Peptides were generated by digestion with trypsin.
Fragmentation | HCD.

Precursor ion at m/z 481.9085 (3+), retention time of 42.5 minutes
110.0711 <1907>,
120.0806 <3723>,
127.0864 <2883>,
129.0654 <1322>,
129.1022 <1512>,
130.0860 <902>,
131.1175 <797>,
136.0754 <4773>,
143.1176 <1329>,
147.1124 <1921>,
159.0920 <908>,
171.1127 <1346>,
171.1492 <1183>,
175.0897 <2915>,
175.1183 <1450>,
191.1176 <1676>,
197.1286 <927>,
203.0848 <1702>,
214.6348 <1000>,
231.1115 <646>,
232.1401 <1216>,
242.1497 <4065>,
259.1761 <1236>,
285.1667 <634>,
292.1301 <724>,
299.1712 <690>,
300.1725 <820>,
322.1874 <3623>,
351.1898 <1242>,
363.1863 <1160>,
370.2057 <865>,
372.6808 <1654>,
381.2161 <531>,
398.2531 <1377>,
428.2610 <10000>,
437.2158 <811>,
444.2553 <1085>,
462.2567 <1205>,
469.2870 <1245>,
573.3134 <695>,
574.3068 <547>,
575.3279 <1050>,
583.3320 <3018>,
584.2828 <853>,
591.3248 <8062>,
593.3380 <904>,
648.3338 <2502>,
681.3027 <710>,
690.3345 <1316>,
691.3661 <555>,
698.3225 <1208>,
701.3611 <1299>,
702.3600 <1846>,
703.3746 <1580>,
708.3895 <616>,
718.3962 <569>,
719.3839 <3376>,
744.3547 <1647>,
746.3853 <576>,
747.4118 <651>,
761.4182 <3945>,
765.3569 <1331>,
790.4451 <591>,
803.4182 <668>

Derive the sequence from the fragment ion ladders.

A neutral mass of 1442.704 Da follows from the precursor at m/z 481.9085 with charge 3+.

The y ions, taken from the C-terminus, build up from water plus a proton (19.018):
y1 175.1183: +156.1005 = R
y2 322.1874: +147.0691 = F
y3 437.2158: +115.0284 = D
y4 584.2828: +147.0670 = F
y5 698.3225: +114.0397 = N
MH+ minus the last y ion: 745.39 = unidentified residues

b series read N-terminus first; origin at a proton (1.007):
b2 285.1667: +284.1594 = possibly Q + R (order not shown)
b3 398.2531: +113.0864 = L/I
b4 469.2870: +71.0339 = A
b5 583.3320: +114.0450 = N
b6 746.3853: +163.0533 = Y

So far the sequence reads <gap 284.1594>LANYNFDFR, with masses in place of the unread parts. L is written for L/I.

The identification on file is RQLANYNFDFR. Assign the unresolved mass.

284.1594 = RQ (calculated 284.160)
The peptide's calculated mass is 1442.705 Da.

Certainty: 99%
Assignments: 136.0754 is Y immonium; 120.0806 is F immonium; 322.1874 is y2; 583.3320 is b5; 191.1176 is b3-17^2; 175.1183 is y1; 398.2531 is b3; 469.2870 is b4; 698.3225 is y5; 584.2828 is y4; 437.2158 is y3; 681.3027 is y5-17; 299.1712 is LAN internal; 285.1667 is b2; 746.3853 is b6; 718.3962 is a6